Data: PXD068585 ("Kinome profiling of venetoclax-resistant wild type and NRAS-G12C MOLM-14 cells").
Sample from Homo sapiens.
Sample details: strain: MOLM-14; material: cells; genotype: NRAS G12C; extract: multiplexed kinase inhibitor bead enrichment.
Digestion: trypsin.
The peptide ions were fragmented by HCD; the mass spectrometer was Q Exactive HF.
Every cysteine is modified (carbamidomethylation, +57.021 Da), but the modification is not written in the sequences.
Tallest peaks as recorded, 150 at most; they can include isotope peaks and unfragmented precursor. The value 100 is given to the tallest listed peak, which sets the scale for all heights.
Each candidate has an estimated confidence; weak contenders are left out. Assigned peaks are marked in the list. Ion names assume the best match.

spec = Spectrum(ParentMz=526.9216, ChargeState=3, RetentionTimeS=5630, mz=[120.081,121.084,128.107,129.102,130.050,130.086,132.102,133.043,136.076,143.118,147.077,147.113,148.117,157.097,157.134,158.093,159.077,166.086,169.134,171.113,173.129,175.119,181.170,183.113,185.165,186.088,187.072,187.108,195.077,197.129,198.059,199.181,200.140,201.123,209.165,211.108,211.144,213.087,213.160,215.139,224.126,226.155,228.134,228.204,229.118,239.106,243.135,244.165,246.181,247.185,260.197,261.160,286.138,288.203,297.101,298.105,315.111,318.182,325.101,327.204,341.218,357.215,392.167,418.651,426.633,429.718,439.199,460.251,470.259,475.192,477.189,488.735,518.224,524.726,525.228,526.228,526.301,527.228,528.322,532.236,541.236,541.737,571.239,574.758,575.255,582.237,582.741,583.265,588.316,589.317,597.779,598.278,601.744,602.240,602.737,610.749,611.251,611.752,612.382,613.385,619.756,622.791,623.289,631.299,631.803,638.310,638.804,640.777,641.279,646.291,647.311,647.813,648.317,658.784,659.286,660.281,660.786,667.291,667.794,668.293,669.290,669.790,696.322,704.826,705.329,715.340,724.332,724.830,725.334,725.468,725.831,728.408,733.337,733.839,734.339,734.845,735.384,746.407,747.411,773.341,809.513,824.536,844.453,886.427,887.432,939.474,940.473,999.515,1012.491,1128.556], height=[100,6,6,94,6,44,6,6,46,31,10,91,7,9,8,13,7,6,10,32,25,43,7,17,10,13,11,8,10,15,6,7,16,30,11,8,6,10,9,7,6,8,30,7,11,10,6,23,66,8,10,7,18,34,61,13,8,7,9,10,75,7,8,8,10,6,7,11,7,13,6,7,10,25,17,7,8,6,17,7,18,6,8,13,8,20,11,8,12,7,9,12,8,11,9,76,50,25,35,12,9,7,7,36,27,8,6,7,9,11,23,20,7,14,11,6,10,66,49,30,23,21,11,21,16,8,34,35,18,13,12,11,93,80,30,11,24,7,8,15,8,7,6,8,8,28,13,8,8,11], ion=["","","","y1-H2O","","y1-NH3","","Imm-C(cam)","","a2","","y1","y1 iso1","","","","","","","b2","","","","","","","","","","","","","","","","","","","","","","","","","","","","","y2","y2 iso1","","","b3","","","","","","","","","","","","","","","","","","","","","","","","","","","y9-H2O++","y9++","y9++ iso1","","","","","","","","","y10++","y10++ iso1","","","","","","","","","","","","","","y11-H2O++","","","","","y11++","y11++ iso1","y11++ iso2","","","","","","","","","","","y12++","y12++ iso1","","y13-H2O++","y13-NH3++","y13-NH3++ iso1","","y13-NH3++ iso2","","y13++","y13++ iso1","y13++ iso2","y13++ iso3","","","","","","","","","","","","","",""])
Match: LGDVISIQPCPDVK + a calcium ion in place of two protons (+37.947 Da) (site open) (90%)
Protein's organism: Homo sapiens | Precursor neutral mass: 1577.743 Da